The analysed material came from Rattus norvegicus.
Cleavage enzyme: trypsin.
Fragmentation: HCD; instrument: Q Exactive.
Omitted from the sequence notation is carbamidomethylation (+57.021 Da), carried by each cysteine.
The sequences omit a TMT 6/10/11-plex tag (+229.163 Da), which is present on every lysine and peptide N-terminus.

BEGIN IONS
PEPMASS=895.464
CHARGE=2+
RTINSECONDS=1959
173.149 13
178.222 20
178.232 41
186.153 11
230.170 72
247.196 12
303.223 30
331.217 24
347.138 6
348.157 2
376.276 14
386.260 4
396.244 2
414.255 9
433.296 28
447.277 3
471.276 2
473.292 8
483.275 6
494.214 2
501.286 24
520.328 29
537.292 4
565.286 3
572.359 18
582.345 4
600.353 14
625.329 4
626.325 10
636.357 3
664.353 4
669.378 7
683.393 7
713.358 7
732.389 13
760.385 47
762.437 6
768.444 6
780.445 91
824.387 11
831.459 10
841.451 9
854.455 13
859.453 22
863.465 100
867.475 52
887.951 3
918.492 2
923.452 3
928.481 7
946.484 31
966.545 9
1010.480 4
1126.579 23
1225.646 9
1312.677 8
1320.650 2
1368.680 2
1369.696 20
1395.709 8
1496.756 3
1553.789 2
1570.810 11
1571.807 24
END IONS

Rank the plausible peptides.
TM[Oxidation]SVCVSPYSGK 99%

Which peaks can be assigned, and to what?
230.170 tag ion; 303.223 a1; 331.217 b1; 347.138 int SVC; 348.157 int SPY; 376.276 y1; 414.255 b2-CH4SO; 433.296 y2; 501.286 b3-CH4SO; 520.328 y3; 537.292 a3; 565.286 b3; 600.353 b4-CH4SO; 636.357 a4; 664.353 b4; 683.393 y4; 760.385 b5-CH4SO; 762.437 y5-H2O; 780.445 y5; 824.387 b5; 859.453 b6-CH4SO; 863.465 parent-CH4SO++; 867.475 y6; 923.452 b6; 946.484 b7-CH4SO; 966.545 y7; 1010.480 b7; 1126.579 y8; 1225.646 y9; 1312.677 y10; 1395.709 y11-CH4SO

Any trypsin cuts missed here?
Missed sites: 0.

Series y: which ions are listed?
y1, y2, y3, y4, y5, y6, y7, y8, y9 and y10.